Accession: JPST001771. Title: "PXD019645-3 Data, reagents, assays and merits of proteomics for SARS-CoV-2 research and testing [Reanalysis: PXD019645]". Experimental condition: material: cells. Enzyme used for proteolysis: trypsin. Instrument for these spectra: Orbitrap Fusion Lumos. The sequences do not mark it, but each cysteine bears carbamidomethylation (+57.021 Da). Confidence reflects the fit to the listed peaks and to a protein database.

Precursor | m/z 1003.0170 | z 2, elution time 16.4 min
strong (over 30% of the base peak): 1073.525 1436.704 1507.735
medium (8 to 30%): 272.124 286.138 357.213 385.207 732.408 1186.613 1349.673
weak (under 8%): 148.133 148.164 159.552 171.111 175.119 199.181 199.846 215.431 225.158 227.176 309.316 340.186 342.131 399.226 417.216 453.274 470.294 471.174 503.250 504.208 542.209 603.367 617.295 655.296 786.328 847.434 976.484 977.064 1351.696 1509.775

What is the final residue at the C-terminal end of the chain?
Arginine, written R.

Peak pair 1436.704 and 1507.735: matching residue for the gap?
Between the peaks lies a gap of 71.031, matching alanine (A), for which the residue mass is 71.037.

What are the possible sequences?
VGDLLASYIPEDEALMLR [secure]

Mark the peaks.
175.119 (y1), 199.181 (int(LL-CO)), 227.176 (int(LL)), 272.124 (b3), 286.138 (int(GDL)), 340.186 (int(IPE)), 342.131 (int(PED)), 357.213 (a4), 385.207 (b4), 399.226 (int(GDLL)), 471.174 (int(PEDE)), 503.250 (int(YIPE)), 542.209 (int(PEDEA)), 603.367 (y5), 655.296 (int(PEDEAL)), 732.408 (y6), 847.434 (y7), 976.484 (y8), 1073.525 (y9), 1186.613 (y10), 1349.673 (y11), 1436.704 (y12), 1507.735 (y13)

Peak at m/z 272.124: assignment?
The ion at m/z 272.124 is b3, corresponding to the first 3 residues (VGD), charge 1+.

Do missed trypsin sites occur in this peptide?
There are none.

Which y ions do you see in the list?
y1, y5, y6, y7, y8, y9, y10, y11, y12 and y13.

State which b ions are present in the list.
b3 and b4.